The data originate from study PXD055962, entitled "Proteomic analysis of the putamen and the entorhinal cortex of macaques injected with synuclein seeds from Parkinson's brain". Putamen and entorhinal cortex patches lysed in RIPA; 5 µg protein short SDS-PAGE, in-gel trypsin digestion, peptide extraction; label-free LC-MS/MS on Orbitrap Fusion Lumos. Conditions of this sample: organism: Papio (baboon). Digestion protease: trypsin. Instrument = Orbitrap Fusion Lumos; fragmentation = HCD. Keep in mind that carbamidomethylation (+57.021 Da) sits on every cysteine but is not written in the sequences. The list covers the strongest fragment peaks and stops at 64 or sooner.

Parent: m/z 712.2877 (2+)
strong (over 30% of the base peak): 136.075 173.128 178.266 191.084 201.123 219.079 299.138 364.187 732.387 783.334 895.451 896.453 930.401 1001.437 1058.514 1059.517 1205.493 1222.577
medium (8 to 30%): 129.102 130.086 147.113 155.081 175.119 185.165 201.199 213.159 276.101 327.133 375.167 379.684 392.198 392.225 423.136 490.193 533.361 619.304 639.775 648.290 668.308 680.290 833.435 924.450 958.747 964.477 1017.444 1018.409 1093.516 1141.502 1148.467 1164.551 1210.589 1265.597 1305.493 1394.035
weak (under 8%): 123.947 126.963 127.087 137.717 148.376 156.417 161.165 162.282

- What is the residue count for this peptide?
  12 residues long.

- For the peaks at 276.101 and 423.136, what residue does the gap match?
  Gap 147.035: methionine (M) with oxidation, residue mass 147.035.

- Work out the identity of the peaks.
  y7 930.40, a2 191.08, b2 219.08, y8 1001.44, y6 783.33, y10 1205.49, y5 668.31, y1-H2O 129.10, b3 276.10, y10-CH4SO 1141.50, y1 147.11, b4 423.14, y3 392.20, y9 1148.47, b2-CH4SO 155.08, parent-CH4SO++ 680.29, y1-NH3 130.09, y3-NH3 375.17

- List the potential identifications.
  M[Oxidation]AGM[Oxidation]AFDFENMK
Conf.: high, 99%
Competing matches: n/a

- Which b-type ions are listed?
  b2, b3 and b4.

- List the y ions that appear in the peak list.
  y1, y3, y5, y6, y7, y8, y9 and y10.

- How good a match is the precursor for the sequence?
  Referenced to the computed m/z of 712.2882, the error is -0.7 ppm.

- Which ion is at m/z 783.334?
  m/z 783.334 is assigned as y6, that is, the last 6 residues (DFENMK), charge 1+.